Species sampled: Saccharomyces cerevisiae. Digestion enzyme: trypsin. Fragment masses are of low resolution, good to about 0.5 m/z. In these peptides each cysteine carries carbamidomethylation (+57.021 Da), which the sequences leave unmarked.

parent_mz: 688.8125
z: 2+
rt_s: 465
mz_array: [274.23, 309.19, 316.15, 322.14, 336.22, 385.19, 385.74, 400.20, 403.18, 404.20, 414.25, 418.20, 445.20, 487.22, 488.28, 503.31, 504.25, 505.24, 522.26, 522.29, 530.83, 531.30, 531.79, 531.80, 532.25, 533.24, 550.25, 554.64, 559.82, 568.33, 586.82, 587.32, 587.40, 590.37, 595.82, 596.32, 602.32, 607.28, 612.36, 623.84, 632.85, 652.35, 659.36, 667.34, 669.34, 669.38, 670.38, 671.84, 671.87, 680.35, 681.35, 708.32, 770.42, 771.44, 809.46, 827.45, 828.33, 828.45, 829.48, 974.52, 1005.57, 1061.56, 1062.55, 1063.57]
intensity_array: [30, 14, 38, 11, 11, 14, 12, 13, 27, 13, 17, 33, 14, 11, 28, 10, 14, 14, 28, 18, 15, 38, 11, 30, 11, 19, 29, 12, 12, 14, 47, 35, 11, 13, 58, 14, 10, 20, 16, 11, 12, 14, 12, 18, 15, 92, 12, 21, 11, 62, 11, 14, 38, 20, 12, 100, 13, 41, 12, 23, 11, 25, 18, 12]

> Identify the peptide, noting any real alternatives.
GEESFGTGSNHVR (confidence 99%)

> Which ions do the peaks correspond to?
274.23 -> y2, 612.36 -> y5, 669.38 -> y6, 770.42 -> y7, 385.74 -> y7²⁺, 827.45 -> y8, 414.25 -> y8²⁺, 974.52 -> y9, 1061.56 -> y10, 531.30 -> y10²⁺, 595.82 -> y11²⁺, 316.15 -> b3, 403.18 -> b4, 550.25 -> b5, 607.28 -> b6, 708.32 -> b7, 652.35 -> y6-NH3, 809.46 -> y8-H2O, 385.19 -> b4-H2O, 522.26 -> a5, 670.38 -> y6 13C, 771.44 -> y7 13C, 828.33 -> y8 13C, 1062.55 -> y10 13C

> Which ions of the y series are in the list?
y2, y5, y6, y7, y8, y9, y10 and y11.

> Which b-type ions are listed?
b3, b4, b5, b6 and b7.

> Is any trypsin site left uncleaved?
No missed sites.